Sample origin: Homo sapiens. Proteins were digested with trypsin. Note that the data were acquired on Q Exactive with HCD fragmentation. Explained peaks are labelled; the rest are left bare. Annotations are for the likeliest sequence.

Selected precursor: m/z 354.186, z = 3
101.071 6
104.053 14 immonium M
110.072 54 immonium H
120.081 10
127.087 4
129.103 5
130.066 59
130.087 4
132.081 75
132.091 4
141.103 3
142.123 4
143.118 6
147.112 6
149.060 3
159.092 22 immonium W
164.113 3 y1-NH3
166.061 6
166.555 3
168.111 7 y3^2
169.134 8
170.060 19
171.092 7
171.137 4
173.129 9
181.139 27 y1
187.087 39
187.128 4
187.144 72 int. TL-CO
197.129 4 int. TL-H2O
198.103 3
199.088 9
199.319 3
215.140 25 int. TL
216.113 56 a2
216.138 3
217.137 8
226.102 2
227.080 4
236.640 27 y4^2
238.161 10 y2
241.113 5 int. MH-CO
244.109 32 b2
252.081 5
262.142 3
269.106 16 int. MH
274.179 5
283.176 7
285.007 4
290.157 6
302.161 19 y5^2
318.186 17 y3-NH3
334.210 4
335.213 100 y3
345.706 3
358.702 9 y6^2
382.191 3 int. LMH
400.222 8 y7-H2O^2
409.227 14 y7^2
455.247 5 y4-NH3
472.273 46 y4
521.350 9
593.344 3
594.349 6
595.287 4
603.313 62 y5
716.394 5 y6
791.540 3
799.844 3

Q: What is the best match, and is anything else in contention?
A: GWTLMHPGR[Label:13C(6)]
How sure: 99%
Lower-ranked matches: none found

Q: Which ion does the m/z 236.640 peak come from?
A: At m/z 236.640 the ion is y4^2, which denotes the last 4 residues (HPGR), charge 2+.

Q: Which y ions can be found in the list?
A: y1, y2, y3, y4, y5, y6 and y7.

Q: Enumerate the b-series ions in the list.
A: b2.

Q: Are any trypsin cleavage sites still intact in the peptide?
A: Count: 0.